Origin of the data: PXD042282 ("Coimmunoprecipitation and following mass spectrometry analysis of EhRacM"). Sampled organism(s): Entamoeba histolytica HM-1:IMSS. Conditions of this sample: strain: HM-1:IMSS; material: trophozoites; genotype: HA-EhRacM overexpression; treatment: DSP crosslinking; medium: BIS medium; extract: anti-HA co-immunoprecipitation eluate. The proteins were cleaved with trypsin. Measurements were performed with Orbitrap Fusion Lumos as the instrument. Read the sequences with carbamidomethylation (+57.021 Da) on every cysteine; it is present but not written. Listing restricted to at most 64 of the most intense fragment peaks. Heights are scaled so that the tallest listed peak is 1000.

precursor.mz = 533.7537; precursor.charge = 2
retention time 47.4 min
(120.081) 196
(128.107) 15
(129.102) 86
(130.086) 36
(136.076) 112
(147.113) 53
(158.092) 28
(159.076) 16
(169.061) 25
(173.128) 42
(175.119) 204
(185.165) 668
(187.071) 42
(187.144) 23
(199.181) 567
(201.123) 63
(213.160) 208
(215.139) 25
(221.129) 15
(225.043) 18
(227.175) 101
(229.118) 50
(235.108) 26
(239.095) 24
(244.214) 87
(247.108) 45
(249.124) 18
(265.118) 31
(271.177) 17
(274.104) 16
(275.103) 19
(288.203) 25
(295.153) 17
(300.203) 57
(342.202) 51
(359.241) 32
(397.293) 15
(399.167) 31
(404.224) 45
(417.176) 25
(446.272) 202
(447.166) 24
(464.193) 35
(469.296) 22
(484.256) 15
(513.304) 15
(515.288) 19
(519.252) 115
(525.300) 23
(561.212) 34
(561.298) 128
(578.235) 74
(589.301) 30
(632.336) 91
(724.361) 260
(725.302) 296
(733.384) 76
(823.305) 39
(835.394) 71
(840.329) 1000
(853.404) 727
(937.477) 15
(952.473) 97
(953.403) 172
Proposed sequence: IIDFNCER - 99%
Modified residues: only the fixed ones | Formula: C45H71N13O15S | Calculated monoisotopic mass: 1065.4913 Da | Precursor error: +1.4 ppm | Matched intensity: 41% | Backbone bonds with an ion: 5 of 7 | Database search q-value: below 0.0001 | Measured neutral mass: 1065.493 Da | Residues the ladder does not order: C6-E7
Labelled peaks:
F immonium: 120.081
y1-NH3: 158.092
y1: 175.119
a2: 199.181
internal ID-CO: 201.123
b2: 227.175
internal ID: 229.118
b3: 342.202
y3-NH3: 447.166
y3: 464.193
y4-NH3: 561.212
y4: 578.235
y5: 725.302
y6-NH3: 823.305
y6: 840.329
Probably co-isolated: LVEYDSALR (2+, m/z 533.28): b2 213.160, y2 288.203, y3 359.241, y4 446.272, y5 561.298, y6 724.361, y7 853.404, y8 952.473